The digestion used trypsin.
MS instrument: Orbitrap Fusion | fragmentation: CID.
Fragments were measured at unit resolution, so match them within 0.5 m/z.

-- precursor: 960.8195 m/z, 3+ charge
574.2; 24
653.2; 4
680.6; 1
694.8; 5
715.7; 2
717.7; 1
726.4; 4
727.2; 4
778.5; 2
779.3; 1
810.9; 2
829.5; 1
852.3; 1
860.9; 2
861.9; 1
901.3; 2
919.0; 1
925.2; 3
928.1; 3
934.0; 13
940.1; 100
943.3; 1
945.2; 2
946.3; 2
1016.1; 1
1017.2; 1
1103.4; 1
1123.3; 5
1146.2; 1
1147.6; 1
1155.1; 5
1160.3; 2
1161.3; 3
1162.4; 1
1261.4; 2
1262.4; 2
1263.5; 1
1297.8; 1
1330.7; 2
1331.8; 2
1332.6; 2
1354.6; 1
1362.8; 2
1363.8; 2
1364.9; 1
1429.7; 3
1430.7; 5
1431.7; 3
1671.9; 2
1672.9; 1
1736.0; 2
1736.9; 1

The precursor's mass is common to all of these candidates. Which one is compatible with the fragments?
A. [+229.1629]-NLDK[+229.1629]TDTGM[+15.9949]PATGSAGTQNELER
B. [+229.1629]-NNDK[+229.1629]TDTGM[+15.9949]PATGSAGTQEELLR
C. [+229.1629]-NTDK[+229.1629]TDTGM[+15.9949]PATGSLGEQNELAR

B
Compare the matched b and y ions: 9 for A, 15 for B and 2 for C.

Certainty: 0.99
Ion assignments:
y11 1160.3
y14 +PAT 1429.7
y14++ 715.7
y18++ 925.2
y20++ +K[+229.1629]T 1155.1
b6++ 574.2
b9++ +TGM[+15.9949] 726.4